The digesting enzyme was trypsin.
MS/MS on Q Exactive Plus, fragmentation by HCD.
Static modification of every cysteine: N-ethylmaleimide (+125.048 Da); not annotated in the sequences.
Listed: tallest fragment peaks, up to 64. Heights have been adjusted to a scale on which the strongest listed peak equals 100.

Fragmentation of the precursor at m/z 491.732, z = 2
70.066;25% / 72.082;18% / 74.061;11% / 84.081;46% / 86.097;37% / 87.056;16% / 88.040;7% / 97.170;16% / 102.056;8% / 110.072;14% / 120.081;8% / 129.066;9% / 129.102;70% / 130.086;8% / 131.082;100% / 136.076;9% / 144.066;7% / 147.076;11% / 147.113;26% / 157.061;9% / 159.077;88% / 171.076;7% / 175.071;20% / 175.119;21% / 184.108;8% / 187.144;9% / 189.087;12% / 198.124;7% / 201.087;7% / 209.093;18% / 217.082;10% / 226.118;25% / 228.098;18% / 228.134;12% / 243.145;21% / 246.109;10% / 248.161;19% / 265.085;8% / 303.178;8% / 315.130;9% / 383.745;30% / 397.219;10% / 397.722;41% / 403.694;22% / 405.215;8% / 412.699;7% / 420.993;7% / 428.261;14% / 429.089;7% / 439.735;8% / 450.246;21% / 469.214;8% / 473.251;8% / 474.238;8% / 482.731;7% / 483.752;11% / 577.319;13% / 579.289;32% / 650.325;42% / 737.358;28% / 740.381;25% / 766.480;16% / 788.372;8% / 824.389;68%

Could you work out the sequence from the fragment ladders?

From precursor m/z 491.732 and charge 2+, the neutral mass comes to 981.449 Da.

Series: y; read from: C-terminus; start: water plus a proton (19.018):
y1 175.119: +156.101 = R
y2 303.178: +128.059 = Q
y3 450.246: +147.068 = F
y4 579.289: +129.043 = E
y5 650.325: +71.036 = A
y6 737.358: +87.033 = S
y7 824.389: +87.031 = S
Subtracting the last y ion from MH+: 158.07 = a gap that may be A + S, or G + T (this step gives no order)

We read the b series from the N-terminus, starting from a proton (1.007):
b2 159.077: +158.070 = a gap that may be A + S, or G + T (this step gives no order)
b3 246.109: +87.032 = S

Reading, N- to C-terminus: [158.070 Da]SSAEFQR (unresolved stretches are given as masses).

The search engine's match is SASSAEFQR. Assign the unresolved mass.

SA weighs 158.069, for the gap of 158.070.
The peptide's calculated mass is 981.452 Da.

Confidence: very high
Peak assignments:
131.082  a2
159.077  b2
824.389  y7
650.325  y5
579.289  y4
737.358  y6
403.694  y7-H2O^2+
175.119  y1
450.246  y3
228.098  b3-H2O
246.109  b3
315.130  b4-H2O
102.056  Imm-E
303.178  y2
120.081  Imm-F
412.699  y7^2+
482.731  p-H2O^2+